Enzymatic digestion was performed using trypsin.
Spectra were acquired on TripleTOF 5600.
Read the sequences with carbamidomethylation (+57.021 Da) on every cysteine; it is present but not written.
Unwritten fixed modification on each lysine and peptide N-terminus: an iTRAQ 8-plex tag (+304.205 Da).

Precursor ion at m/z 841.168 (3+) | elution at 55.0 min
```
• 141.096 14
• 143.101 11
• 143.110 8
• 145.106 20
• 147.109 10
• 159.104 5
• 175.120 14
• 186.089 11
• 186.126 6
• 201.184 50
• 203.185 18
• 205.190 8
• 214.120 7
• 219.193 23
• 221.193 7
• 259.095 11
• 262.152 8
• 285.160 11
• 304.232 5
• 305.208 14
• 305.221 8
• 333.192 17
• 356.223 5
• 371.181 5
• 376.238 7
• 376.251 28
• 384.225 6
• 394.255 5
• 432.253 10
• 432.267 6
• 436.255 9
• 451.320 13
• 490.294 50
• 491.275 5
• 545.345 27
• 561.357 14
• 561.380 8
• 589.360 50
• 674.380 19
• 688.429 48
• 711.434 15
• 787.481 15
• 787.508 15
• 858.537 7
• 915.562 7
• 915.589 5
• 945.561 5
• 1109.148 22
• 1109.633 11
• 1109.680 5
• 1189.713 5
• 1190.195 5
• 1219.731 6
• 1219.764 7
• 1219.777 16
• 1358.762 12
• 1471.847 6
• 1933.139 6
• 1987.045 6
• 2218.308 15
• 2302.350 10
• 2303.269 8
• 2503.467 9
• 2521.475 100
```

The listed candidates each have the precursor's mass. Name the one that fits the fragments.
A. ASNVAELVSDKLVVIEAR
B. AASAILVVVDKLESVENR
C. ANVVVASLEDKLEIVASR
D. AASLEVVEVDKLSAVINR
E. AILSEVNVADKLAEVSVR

C

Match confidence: high
Fragment matches: 175.120 y(1); 262.152 y(2); 333.192 y(3); 376.251 b(1); 432.253 y(4); 490.294 b(2); 545.345 y(5); 561.357 a(3); 589.360 b(3); 674.380 y(6); 688.429 b(4); 787.481 y(7); 787.508 b(5); 858.537 b(6); 915.562 b(12)-18^2; 945.561 b(7); 1219.764 y(8); 1933.139 y(15); 2521.475 precursor